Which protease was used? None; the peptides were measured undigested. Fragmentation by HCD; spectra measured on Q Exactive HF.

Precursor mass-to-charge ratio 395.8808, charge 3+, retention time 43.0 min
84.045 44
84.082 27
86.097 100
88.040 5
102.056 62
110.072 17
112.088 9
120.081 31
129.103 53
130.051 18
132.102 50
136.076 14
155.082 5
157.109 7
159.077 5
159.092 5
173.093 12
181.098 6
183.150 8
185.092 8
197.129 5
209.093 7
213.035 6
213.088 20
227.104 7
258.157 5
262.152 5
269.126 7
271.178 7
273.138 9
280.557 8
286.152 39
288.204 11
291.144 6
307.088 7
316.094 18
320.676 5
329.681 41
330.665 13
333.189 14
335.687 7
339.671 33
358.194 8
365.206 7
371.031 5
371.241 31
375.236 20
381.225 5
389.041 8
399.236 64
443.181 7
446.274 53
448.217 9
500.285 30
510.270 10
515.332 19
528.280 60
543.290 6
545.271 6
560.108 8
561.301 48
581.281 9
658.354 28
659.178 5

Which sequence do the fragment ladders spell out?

Precursor m/z 395.8808 at 3+ works out to 1184.621 Da neutral mass.

Series: y; read from: C-terminus; start: water plus a proton (19.018):
y1 132.102: +113.084 = L/I
y2 288.204: +156.102 = R
y3 375.236: +87.032 = S
y4 446.274: +71.038 = A
y5 561.301: +115.027 = D
y6 658.354: +97.053 = P
Final y -> MH+: 527.27 = an open gap

b ladder, starting at 1.007 for a proton, read from the N-terminus:
b2 286.152: +285.145 = maybe E + R, or V + W; order not shown
b3 399.236: +113.084 = L/I
b4 528.280: +129.044 = E

Combined: [gap 285.145]LEPDASRL. These steps give only the mass of each gap. L is written for L/I.

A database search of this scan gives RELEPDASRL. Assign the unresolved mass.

- RE: calculated 285.144, observed 285.145
Calculated mass 1184.615 Da; observed 1184.621 Da.

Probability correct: 99%
Peak labels:
Imm-L/I 86.097
b3 399.236
Imm-E 102.056
b4 528.280
y4 446.274
y1 132.102
y5 561.301
Imm-E-H2O 84.045
y6 2+ 329.681
b2 286.152
a3 371.241
a4 500.285
y6 658.354
internal-PD 213.088
y3 375.236
y2 288.204
b4-H2O 510.270
Imm-R-NH3 112.088
internal-PD-CO 185.092
y2-NH3 271.178
internal-EP-H2O 209.093
b2-NH3 269.126
internal-EP 227.104
y5-H2O 543.290
b3-H2O 381.225
internal-AS 159.077
Imm-D 88.040
y6-H2O 2+ 320.676
a2 258.157